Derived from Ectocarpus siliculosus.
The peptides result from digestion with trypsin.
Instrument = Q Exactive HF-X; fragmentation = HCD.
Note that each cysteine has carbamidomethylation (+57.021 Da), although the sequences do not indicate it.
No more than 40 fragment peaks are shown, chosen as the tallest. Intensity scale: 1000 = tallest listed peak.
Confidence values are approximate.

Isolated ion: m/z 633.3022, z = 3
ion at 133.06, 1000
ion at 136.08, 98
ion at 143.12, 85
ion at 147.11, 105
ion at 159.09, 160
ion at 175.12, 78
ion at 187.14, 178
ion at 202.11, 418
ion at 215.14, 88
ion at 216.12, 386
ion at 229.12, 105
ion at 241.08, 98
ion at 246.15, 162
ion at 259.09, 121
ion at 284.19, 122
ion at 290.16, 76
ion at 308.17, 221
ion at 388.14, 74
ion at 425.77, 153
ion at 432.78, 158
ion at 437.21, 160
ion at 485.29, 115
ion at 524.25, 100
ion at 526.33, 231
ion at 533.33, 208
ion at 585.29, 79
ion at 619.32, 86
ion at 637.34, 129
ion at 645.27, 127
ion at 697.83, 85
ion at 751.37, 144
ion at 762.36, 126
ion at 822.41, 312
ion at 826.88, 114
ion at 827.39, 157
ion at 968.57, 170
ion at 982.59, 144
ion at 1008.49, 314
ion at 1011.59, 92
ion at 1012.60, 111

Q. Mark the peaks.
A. 133.06 -> y1 +N | 246.15 -> y2 +L | 308.17 -> b3 +GLH | 437.21 -> b4 +E | 524.25 -> b5 +S | 637.34 -> b6 +L | 751.37 -> b7 +N | 822.41 -> b8 +A | 1008.49 -> b9 +W | 697.83 -> b12^2 +KEE | 762.36 -> b13^2 +E | 826.88 -> b14^2 +E | 229.12 -> y2-17 | 290.16 -> b3-18 | 619.32 -> b6-18 | 143.12 -> a2 | 241.08 -> internal-EE-18 | 259.09 -> internal-EE | 388.14 -> internal-EEE | 159.09 -> immonium W | 827.39 -> b14^2 iso1

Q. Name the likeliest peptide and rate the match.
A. GLHESLNAWKEEEELN (prob. 99%)

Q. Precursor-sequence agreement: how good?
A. The m/z calculates to 633.3024, so the error is -0.3 ppm.

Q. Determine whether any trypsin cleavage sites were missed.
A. n = 1; after K10.

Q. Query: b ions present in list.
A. b3, b4, b5, b6, b7, b8, b9, b12, b13 and b14.